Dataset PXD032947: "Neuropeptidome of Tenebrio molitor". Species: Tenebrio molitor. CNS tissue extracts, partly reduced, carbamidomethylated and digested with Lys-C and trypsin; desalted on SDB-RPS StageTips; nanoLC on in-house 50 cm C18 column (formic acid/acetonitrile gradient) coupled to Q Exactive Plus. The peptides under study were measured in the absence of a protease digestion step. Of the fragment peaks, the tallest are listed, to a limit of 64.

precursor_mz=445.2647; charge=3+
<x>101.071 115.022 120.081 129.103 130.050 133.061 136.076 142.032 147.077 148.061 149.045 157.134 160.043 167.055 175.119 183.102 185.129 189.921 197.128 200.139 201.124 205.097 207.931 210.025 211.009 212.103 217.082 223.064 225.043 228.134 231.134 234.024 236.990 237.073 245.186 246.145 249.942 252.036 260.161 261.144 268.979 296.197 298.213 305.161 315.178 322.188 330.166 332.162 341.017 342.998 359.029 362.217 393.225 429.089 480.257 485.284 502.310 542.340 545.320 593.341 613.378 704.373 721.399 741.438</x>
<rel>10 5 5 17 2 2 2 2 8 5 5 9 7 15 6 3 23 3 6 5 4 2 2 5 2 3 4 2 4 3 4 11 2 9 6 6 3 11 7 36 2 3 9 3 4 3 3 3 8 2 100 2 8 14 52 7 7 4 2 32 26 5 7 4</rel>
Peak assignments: [(175.119, "y1"), (322.188, "y2"), (393.225, "y3"), (480.257, "y4"), (593.341, "y5"), (721.399, "y6"), (315.178, "b3"), (485.284, "b5"), (613.378, "b6"), (741.438, "b7"), (305.161, "y2-NH3"), (704.373, "y6-NH3"), (362.217, "b7-H2O^2"), (101.071, "Q immonium"), (120.081, "F immonium")]
ID: ASRLGKQISAFR
Posterior probability: 0.99
Close rivals: none
Modifications: none | Chemical formula: C58H100N20O16 | Precursor mass error: +7.2 ppm | Share of listed intensity explained: 30% | Precursor neutral mass: 1332.772 Da